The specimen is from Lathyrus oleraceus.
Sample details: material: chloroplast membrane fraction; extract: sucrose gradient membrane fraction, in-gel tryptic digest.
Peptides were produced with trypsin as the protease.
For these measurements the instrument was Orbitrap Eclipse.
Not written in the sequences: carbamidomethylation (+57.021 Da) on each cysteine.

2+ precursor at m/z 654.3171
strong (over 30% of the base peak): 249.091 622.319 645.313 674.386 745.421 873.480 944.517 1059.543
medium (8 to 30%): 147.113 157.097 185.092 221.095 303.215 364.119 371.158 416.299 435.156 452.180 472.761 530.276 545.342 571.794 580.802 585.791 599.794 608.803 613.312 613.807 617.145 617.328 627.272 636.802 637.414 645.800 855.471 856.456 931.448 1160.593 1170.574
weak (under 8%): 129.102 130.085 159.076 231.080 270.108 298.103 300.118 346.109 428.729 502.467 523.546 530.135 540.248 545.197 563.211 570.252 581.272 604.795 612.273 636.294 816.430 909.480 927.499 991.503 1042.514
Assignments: y1 147.113 | y2 303.215 | y3 416.299 | y4 545.342 | y5 674.386 | y6 745.421 | y7 873.480 | y8 944.517 | y8(2+) 472.761 | y9 1059.543 | y9(2+) 530.276 | y10 1160.593 | y10(2+) 580.802 | b2 249.091 | b3 364.119 | b4 435.156 | b5 563.211 | y1-H2O 129.102 | y1-NH3 130.085 | y7-H2O 855.471 | y7-NH3 856.456 | y7-NH3(2+) 428.729 | y8-NH3 927.499 | y9-NH3 1042.514 | y10-H2O(2+) 571.794 | b2-CH4SO 185.092 | b2-H2O 231.080 | b3-CH4SO 300.118 | b3-H2O 346.109 | b4-CH4SO 371.158 | b6-CH4SO 570.252 | a2 221.095 | prec-CH4SO(2+) 622.319 | prec-H2O(2+) 645.313 | prec-NH3(2+) 645.800
Shortlist:
#1 M(ox)TDAQAEELRK (confidence 0.99)
Modifications: oxidation on M1 | Calculated mass: 1306.6187 Da | Matched intensity: 77% | Cleavages seen: 10 of 10 | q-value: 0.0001